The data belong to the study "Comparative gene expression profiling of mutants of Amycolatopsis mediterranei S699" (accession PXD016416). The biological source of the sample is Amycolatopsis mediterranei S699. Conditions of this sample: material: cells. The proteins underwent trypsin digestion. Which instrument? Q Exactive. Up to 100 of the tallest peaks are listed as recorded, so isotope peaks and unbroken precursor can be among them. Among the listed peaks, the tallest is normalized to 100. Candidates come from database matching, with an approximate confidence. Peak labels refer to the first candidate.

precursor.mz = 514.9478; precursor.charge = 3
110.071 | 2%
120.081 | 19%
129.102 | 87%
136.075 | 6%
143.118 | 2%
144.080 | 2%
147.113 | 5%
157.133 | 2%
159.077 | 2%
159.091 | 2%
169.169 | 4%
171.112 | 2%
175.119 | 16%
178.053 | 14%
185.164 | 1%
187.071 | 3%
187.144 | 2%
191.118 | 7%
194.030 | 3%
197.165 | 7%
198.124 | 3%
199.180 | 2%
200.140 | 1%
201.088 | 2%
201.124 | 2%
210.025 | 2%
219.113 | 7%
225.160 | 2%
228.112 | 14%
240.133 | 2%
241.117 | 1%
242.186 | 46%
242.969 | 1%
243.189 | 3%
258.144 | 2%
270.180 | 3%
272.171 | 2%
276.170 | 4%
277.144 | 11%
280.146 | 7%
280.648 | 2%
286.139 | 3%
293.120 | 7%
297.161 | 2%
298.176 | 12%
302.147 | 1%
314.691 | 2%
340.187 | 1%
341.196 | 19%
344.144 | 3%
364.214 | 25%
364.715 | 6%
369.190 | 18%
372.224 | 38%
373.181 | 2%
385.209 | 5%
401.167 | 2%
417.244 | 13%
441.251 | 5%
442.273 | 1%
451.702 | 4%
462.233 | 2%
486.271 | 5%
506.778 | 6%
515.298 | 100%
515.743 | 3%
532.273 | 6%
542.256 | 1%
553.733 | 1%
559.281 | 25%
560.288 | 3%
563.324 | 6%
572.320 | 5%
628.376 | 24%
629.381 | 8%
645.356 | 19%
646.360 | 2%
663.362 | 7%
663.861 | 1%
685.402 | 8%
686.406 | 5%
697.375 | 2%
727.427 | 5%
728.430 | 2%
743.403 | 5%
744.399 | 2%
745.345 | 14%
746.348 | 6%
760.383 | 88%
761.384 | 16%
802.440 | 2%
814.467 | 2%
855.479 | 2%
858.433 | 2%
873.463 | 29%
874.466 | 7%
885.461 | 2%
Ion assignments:
- 175.119: y1 +R
- 276.170: y2 +T
- 462.233: y4 +GE
- 559.281: y5 +P
- 280.146: y5^2+
- 745.345: y7 +GE
- 373.181: y7^2+
- 858.433: y8 +L
- 486.271: y9^2+ +L
- 200.140: b2 +KA
- 572.320: b6
- 685.402: b7 +L
- 542.256: y5-NH3
- 120.081: imm. F
- 280.648: y5^2+ 13C
- 560.288: y5 13C
- 686.406: b7 13C
- 746.348: y7 13C
Best candidate: KAPGFALLGEPGETR (prob. 90%)
Modifications: none
Molecular formula: C69H111N19O21
Precursor mass error: +0.9 ppm
Matched intensity: 14%
Cleavages seen: 8 of 14
Source protein: GTPase Obg (obgE, A0A9R0P366)
Neutral mass: 1541.822 Da
Residues the ladder does not order: K1-A2, P3-A6, G9-E10, G12-E13